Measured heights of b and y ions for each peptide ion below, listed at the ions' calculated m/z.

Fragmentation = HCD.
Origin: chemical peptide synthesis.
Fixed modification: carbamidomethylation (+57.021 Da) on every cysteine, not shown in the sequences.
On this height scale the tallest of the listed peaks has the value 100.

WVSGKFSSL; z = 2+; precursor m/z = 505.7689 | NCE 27
(132.102,7%) y1
(219.134,5%) y2
(286.155,18%) b2
(373.187,2%) b3
(453.234,2%) y4
(581.329,2%) y5
(638.351,10%) y6
(725.383,100%) y7
(792.404,1%) b7
(824.451,21%) y8
(879.436,2%) b8

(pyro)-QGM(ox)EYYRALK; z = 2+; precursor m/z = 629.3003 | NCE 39
(147.113,43%) y1
(169.061,7%) b2
(260.197,11%) y2
(316.096,100%) b3
(325.703,1%) y5++
(331.234,9%) y3
(407.235,6%) y6++
(445.139,28%) b4
(464.187,3%) b7++
(471.756,2%) y7++
(487.335,24%) y4
(608.202,4%) b5
(650.398,61%) y5
(813.462,42%) y6
(927.367,9%) b7
(942.504,21%) y7
(998.404,7%) b8
(1111.488,2%) b9

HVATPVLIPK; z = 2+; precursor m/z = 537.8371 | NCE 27
(147.113,4%) y1
(237.135,51%) b2
(244.166,100%) y2
(308.172,4%) b3
(357.250,6%) y3
(359.716,5%) b7++
(409.219,8%) b4
(470.334,1%) y4
(605.341,10%) b6
(666.455,8%) y6
(718.425,27%) b7
(767.503,5%) y7
(831.509,64%) b8
(838.540,62%) y8
(937.608,15%) y9

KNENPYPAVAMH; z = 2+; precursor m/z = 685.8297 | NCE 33
(156.077,100%) y1
(243.145,6%) b2
(287.117,22%) y2
(358.154,16%) y3
(372.188,9%) b3
(373.677,2%) b6++
(422.203,3%) b7++
(457.223,6%) y4
(457.722,2%) b8++
(486.231,5%) b4
(583.283,2%) b5
(625.313,29%) y6
(746.347,9%) b6
(788.376,3%) y7
(885.429,15%) y8
(914.437,7%) b8
(999.472,2%) y9
(1013.505,4%) b9
(1084.542,6%) b10
(1128.514,2%) y10
(1215.583,4%) b11
(1242.557,1%) y11

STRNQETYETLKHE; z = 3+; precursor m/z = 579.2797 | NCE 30
(148.060,29%) y1
(189.087,10%) b2
(285.119,100%) y2
(294.148,14%) b5++
(314.177,24%) y5++
(345.188,5%) b3
(358.670,29%) b6++
(378.698,14%) y6++
(409.194,43%) b7++
(413.214,29%) y3
(459.231,19%) b4
(460.230,43%) y7++
(490.725,14%) b8++
(510.753,19%) y8++
(526.298,33%) y4
(555.247,10%) b9++
(587.290,43%) b5
(627.346,90%) y5
(716.332,90%) b6
(756.389,90%) y6
(774.376,10%) y12++
(794.889,10%) b13++
(817.380,76%) b7
(919.452,52%) y7
(980.443,33%) b8
(1020.500,29%) y8
(1109.486,14%) b9

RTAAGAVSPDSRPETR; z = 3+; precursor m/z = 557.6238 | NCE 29
(175.119,5%) y1
(276.167,21%) y2
(373.201,100%) y6++
(479.241,1%) y8++
(502.262,4%) y4
(528.289,4%) b6
(585.305,5%) b12++
(627.357,3%) b7
(636.321,2%) y12++
(671.839,2%) y13++
(698.352,36%) b14++
(707.358,2%) y14++
(748.876,4%) b15++
(757.882,7%) y15++
(926.469,41%) b10

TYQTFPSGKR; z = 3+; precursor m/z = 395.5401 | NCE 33
(175.119,22%) y1
(224.137,1%) y4++
(265.118,6%) b2
(272.664,45%) y5++
(303.214,2%) y2
(346.198,6%) y6++
(360.235,11%) y3
(393.177,4%) b3
(447.267,32%) y4
(494.225,2%) b4
(544.320,100%) y5
(691.389,22%) y6
(792.436,12%) y7

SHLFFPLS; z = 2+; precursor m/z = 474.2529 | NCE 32
(106.050,14%) y1
(110.071,2%) immonium H
(219.134,2%) y2
(225.098,23%) b2
(316.187,5%) y3
(338.182,26%) b3
(365.190,2%) b6++
(485.251,45%) b4
(632.319,100%) b5
(729.372,3%) b6
(842.456,2%) b7

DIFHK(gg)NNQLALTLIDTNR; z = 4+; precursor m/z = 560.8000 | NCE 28
(175.119,2%) y1
(229.118,6%) b2
(253.122,1%) y4++
(289.162,3%) y2
(309.664,11%) y5++
(366.206,2%) y6++
(390.210,25%) y3
(416.730,1%) y7++
(503.932,2%) b12+++
(505.237,100%) y4
(513.246,1%) b4
(556.268,4%) b8++
(612.810,8%) b9++
(618.321,53%) y5
(648.328,20%) b10++
(689.360,1%) b17+++
(704.870,13%) b11++
(731.405,10%) y6
(755.383,24%) b5
(811.936,7%) b13++
(832.452,5%) y7
(1111.528,1%) b8
(1224.612,2%) b9

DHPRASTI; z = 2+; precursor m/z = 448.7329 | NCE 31
(132.102,4%) y1
(233.150,2%) y2
(253.093,49%) b2
(332.662,2%) b6++
(383.186,2%) b7++
(391.219,5%) y4
(547.320,2%) y5
(644.373,100%) y6
(664.316,2%) b6
(765.364,2%) b7